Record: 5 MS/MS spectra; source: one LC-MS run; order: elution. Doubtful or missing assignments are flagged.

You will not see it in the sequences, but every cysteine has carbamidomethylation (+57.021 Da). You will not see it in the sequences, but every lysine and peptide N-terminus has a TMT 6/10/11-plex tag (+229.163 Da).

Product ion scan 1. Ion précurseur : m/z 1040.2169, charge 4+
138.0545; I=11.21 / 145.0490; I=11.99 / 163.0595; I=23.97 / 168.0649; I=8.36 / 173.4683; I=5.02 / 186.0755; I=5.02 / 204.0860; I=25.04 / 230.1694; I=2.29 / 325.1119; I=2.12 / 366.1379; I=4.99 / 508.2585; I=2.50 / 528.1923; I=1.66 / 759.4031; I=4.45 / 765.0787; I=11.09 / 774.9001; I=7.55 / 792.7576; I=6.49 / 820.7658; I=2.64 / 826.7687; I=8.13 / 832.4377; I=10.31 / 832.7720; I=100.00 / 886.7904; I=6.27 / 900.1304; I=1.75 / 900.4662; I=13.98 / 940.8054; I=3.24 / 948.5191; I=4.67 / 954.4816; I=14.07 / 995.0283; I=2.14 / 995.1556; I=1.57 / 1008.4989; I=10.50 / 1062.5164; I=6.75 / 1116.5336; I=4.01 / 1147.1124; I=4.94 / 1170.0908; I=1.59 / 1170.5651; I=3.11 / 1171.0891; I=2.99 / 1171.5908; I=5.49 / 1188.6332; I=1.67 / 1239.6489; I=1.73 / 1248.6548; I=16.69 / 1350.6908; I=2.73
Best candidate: unknown

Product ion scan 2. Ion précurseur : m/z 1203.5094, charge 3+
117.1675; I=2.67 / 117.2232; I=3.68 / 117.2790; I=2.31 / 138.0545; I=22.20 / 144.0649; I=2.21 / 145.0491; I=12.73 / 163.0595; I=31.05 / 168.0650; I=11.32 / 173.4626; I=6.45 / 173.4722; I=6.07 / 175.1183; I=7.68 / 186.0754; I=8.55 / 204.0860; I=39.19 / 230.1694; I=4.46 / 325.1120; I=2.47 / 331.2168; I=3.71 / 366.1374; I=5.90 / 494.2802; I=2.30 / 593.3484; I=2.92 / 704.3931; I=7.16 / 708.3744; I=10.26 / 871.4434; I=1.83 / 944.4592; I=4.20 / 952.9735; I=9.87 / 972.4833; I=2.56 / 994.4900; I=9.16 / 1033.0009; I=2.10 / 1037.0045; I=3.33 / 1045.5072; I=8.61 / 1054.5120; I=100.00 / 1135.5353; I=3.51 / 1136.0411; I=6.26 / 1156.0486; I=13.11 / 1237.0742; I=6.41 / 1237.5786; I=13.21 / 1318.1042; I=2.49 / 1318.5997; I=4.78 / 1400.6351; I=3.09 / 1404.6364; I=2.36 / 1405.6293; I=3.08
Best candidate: TYVDYTN(HexNAc2Hex8)DTSLLDR selected as M+1
Match probability: 90%
PTMs: an N-glycan of composition HexNAc2Hex8 on N7; From protein: Trehalase (CTHT_0056580, G0SCB0)
Fragment ions: y1 +R (175.1183) | y6 (704.3931) | b1 +T (331.2168) | b2 +Y (494.2802) | b3 +V (593.3484) | b4 +D (708.3744) | b5 +Y (871.4434) | b6 +T (972.4833) | ox HexNAc fragment (138.0545) | ox HexNAc fragment (144.0649) | ox HexNAc-2H2O (168.0650) | ox HexNAc-H2O (186.0754) | ox HexNAc (204.0860) | ox HexHexNAc (366.1374) | Y0^2 (952.9735) | Y1^2 (1054.5120) | Y2^2 (1156.0486) | Y3^2 (1237.0742) | Y4^2 (1318.1042) | cleaved tag (230.1694) | Y3^2 isotope (1237.5786) | Y4^2 isotope (1318.5997)

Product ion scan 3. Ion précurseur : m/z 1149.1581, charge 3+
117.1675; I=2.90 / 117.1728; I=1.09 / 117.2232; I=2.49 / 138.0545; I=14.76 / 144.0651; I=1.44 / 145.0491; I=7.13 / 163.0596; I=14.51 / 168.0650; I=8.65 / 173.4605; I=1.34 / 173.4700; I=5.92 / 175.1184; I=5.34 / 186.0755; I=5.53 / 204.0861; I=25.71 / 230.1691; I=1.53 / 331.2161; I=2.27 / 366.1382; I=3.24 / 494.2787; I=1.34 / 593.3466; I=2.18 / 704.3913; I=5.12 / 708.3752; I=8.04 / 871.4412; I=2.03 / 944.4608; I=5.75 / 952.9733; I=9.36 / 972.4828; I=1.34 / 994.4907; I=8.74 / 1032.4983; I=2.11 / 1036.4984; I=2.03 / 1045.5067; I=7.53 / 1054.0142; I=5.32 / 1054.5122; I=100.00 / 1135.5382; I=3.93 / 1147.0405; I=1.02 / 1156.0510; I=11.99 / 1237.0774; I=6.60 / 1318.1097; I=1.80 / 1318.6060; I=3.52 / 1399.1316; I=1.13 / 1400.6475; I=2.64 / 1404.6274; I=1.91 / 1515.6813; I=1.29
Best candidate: TYVDYTN(HexNAc2Hex7)DTSLLDR
Match probability: 90%
PTMs: an N-glycan of composition HexNAc2Hex7 on N7; From protein: Trehalase (CTHT_0056580, G0SCB0)
Fragment ions: y1 +R (175.1184) | y6 (704.3913) | b1 +T (331.2161) | b2 +Y (494.2787) | b3 +V (593.3466) | b4 +D (708.3752) | b5 +Y (871.4412) | b6 +T (972.4828) | ox HexNAc fragment (138.0545) | ox HexNAc fragment (144.0651) | ox HexNAc-2H2O (168.0650) | ox HexNAc-H2O (186.0755) | ox HexNAc (204.0861) | ox HexHexNAc (366.1382) | Y0^2 (952.9733) | Y1^2 (1054.5122) | Y2^2 (1156.0510) | Y3^2 (1237.0774) | Y4^2 (1318.1097) | Y5^2 (1399.1316) | cleaved tag (230.1691) | Y4^2 isotope (1318.6060)

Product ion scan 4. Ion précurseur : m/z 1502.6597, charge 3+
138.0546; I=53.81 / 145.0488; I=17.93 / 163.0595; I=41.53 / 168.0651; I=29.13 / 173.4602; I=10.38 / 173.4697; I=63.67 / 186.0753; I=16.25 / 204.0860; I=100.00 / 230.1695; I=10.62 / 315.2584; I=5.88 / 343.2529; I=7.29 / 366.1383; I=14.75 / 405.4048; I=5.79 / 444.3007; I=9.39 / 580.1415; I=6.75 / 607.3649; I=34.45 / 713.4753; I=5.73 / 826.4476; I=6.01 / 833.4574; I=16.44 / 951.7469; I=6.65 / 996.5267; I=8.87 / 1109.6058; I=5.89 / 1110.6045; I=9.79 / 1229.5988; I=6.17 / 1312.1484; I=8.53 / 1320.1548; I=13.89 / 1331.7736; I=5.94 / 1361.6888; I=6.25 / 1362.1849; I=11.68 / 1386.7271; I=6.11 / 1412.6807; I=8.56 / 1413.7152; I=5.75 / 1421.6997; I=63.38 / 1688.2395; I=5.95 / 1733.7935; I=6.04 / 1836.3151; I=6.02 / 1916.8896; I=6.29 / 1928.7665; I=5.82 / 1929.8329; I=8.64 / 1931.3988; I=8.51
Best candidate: ITYPEYLGANFDASTTN(HexNAc2Hex9)LTYR selected as M+2
Match probability: 90%
PTMs: an N-glycan of composition HexNAc2Hex9 on N17; From protein: Glutaminase-like protein (CTHT_0062180, G0SE26)
Fragment ions: b1 +I (343.2529) | b2 +T (444.3007) | b3 +Y (607.3649) | b5 +PE (833.4574) | b6 +Y (996.5267) | b7 +L (1109.6058) | a1 (315.2584) | ox HexNAc fragment (138.0546) | ox HexNAc-2H2O (168.0651) | ox HexNAc-H2O (186.0753) | ox HexNAc (204.0860) | ox HexHexNAc (366.1383) | Y0^2 (1320.1548) | Y1^2 (1421.6997) | cleaved tag (230.1695) | b7 isotope (1110.6045)

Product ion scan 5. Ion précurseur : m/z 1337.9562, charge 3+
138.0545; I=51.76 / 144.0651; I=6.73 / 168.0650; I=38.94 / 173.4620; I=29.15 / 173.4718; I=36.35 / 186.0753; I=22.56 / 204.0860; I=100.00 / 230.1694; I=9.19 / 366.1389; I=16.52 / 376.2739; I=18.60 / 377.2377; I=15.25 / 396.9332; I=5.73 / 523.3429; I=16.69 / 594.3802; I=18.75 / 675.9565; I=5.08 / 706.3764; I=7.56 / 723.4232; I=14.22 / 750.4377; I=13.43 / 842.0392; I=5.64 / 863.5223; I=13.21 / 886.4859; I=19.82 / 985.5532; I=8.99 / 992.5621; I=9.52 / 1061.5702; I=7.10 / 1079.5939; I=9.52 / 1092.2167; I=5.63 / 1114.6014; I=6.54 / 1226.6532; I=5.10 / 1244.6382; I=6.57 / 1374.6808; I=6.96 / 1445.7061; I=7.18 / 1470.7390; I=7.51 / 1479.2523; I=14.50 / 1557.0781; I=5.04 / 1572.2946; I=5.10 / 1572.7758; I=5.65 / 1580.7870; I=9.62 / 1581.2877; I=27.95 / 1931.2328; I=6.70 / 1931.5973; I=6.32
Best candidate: FPLYLESFN(HexNAc2Hex4)ATAMEEVYEAFK
Match probability: 90%
PTMs: an N-glycan of composition HexNAc2Hex4 on N9; From protein: Putative FAD binding protein (CTHT_0046740, G0S9Q6)
Fragment ions: y1 +K (376.2739) | y2 +F (523.3429) | y3 +A (594.3802) | y4 +E (723.4232) | y5 +Y (886.4859) | y6 +V (985.5532) | y7 +E (1114.6014) | y9 +ME (1374.6808) | y10 +A (1445.7061) | b1 +F (377.2377) | b4 +PLY (750.4377) | b5 +L (863.5223) | b6 +E (992.5621) | b7 +S (1079.5939) | b8 +F (1226.6532) | ox HexNAc fragment (138.0545) | ox HexNAc fragment (144.0651) | ox HexNAc-2H2O (168.0650) | ox HexNAc-H2O (186.0753) | ox HexNAc (204.0860) | ox HexHexNAc (366.1389) | Y0^2 (1479.2523) | Y1^2 (1580.7870) | cleaved tag (230.1694) | Y1^2 isotope (1581.2877)

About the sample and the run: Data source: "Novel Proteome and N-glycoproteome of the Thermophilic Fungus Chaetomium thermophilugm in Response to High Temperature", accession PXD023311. Sample: Thermochaetoides thermophila. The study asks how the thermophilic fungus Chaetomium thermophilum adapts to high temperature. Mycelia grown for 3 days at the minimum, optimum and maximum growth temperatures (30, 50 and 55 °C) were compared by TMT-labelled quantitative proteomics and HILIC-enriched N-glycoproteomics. Sample details: strain: CGMCC 3.17990; material: mycelium; medium: CCM medium; time: 3 days growth; temperature: 30, 50 and 55 °C mixed in one TMT set; fraction: 8. Peptides were generated by digestion with trypsin. Spectra from Q Exactive Plus, fragmentation method HCD.